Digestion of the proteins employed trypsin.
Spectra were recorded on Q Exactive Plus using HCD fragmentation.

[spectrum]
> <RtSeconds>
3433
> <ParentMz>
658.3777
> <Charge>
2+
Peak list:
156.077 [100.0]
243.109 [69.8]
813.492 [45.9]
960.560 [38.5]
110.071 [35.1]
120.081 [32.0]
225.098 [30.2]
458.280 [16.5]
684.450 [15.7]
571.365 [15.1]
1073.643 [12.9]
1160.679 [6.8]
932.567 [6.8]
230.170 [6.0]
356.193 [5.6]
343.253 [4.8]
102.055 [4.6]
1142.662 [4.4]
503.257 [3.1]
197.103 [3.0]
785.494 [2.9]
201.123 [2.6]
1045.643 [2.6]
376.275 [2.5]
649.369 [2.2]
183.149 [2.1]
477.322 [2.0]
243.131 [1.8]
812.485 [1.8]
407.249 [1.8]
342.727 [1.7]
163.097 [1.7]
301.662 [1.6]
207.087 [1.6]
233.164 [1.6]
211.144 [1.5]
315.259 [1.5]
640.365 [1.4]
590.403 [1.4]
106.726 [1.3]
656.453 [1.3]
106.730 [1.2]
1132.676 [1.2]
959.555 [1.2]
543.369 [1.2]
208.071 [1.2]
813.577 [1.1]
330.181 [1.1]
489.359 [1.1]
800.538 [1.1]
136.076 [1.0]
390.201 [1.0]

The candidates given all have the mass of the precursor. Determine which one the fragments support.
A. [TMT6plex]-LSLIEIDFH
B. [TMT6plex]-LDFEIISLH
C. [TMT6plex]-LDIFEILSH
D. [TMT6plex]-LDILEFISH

Choice D ([TMT6plex]-LDILEFISH). In terms of matched b and y ions, the counts are 6 for A, 6 for B, 9 for C and 12 for D.

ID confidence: 0.99
Marked peaks: 102.055 = imm(E); 110.071 = imm(H); 120.081 = imm(F); 156.077 = y1; 201.123 = internal IS; 225.098 = y2-H2O; 230.170 = intact tag; 243.109 = y2; 243.131 = y4-H2O++; 315.259 = a1; 343.253 = b1; 356.193 = y3; 390.201 = internal LEF; 458.280 = b2; 503.257 = y4; 543.369 = a3; 571.365 = b3; 649.369 = precursor-H2O++; 656.453 = a4; 684.450 = b4; 785.494 = a5; 813.492 = b5; 932.567 = a6; 960.560 = b6; 1045.643 = a7; 1073.643 = b7; 1132.676 = a8; 1142.662 = b8-H2O; 1160.679 = b8